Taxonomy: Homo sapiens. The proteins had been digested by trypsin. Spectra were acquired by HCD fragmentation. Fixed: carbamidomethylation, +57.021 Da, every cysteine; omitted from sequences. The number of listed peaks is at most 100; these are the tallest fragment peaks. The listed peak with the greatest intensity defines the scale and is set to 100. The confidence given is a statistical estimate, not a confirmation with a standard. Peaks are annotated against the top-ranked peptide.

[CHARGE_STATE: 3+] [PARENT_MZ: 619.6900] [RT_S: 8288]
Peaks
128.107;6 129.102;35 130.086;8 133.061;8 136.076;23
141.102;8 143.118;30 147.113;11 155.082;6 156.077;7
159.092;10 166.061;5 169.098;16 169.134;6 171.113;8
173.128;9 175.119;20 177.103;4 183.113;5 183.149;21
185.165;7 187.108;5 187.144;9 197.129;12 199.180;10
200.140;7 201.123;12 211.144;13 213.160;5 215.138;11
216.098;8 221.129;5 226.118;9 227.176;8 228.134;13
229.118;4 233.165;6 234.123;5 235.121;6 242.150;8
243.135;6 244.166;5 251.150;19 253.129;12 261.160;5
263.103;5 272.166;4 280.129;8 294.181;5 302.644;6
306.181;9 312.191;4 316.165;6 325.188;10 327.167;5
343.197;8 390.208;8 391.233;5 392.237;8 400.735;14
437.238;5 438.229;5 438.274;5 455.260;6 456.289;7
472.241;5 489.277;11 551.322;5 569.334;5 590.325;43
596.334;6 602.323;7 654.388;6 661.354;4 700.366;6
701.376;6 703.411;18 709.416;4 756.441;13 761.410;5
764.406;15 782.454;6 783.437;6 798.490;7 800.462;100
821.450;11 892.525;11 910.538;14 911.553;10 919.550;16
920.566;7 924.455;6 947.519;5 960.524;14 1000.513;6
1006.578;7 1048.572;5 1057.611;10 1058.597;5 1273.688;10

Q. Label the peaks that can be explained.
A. y_1 +R at 175.119 | y_3 +TN at 390.208 | y_4 +V at 489.277 | y_5 +T at 590.325 | y_6 +L at 703.411 | y_7 +P at 800.462 | y_7++ at 400.735 | y_8 +F at 947.519 | y_9 +T at 1048.572 | y_11 +PQ at 1273.688 | b_3 +AGL at 242.150 | b_4 +T at 343.197 | b_5 +L at 456.289 | b_9 at 910.538 | b_10 +F at 1057.611 | y_7-H2O at 782.454 | y_7-NH3 at 783.437 | b_4-H2O at 325.188 | b_5-H2O at 438.274 | b_9-H2O at 892.525 | int(PLT-H2O) at 294.181 | int(PLT) at 312.191 | int(PQT) at 327.167 | int(KPQT) at 455.260

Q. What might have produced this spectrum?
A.
  AGLTLKPQTFPLTVTNR | secure

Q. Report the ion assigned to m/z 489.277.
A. m/z 489.277 is identified as y_4, representing the last 4 residues (VTNR), charge 1+.

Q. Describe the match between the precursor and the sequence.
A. Calculated m/z 619.6913 implies an error of -2.1 ppm.